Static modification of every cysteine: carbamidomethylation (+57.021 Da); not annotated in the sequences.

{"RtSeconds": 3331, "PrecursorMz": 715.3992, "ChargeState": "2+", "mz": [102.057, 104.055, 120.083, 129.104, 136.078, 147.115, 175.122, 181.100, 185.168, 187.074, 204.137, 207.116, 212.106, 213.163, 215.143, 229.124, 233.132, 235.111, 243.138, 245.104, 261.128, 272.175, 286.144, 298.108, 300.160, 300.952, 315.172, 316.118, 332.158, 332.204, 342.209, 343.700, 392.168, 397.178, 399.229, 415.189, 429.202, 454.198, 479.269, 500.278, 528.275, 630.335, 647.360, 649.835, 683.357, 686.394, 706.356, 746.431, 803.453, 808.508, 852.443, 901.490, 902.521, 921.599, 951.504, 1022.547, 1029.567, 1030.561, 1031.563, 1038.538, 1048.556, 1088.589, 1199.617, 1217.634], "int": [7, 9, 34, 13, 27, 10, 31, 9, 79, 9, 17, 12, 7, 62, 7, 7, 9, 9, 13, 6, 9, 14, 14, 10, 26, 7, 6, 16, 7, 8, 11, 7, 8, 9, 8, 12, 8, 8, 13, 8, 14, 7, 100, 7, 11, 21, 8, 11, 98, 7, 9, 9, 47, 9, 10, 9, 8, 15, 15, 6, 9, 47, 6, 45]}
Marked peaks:
175.122: y1
647.360: y5
746.431: y6
803.453: y7
902.521: y8
1031.563: y9
1088.589: y10
1217.634: y11
213.163: b2
342.209: b3
399.229: b4
528.275: b5
630.335: y5-NH3
1199.617: y11-H2O
185.168: a2
500.278: a5
187.074: internal EG
215.143: internal LE-CO
243.138: internal LE
286.144: internal GEV
298.108: internal EGE-H2O
300.160: internal LEG
316.118: internal EGE
415.189: internal EGEV
429.202: internal LEGE
102.057: immonium E
120.083: immonium F
Match: VLEGEVGVPLFDR (confidence 0.99)
Theoretical neutral mass: 1428.7613 Da; Explained intensity: 67%; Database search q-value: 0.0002; Neutral mass: 1428.784 Da; Order not fixed by the main ion series: V1-L2, P9-D12

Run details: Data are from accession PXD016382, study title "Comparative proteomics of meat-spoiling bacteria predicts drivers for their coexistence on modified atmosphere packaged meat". Digestion: trypsin. Instrument = Q Exactive HF-X; fragmentation = HCD.